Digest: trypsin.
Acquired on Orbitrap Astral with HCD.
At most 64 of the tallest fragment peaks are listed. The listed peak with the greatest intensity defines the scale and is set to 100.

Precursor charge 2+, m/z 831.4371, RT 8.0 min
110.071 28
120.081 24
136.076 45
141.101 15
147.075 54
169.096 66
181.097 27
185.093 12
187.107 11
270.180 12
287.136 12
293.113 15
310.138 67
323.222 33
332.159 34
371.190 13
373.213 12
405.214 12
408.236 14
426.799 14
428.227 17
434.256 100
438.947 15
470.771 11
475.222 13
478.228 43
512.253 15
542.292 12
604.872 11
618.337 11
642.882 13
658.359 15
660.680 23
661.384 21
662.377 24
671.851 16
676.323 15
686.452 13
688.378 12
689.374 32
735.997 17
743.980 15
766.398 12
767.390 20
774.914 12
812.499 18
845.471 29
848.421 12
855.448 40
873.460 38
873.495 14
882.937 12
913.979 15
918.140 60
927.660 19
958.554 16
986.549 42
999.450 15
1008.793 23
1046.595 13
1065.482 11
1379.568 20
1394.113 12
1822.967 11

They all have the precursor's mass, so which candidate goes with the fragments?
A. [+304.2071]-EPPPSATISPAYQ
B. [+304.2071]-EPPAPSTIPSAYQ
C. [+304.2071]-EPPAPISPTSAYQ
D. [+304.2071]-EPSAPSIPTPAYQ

[+304.2071]-EPSAPSIPTPAYQ, listed as D.

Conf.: firm
Ions assigned:
b1: 434.256
y2: 310.138
y1: 147.075
immonium Y: 136.076
y4: 478.228
b7: 986.549
b6-H2O: 855.448
b6: 873.460
int. PAY: 332.159
b4: 689.374
a4: 661.384
y2-NH3: 293.113
y6: 676.323
b3: 618.337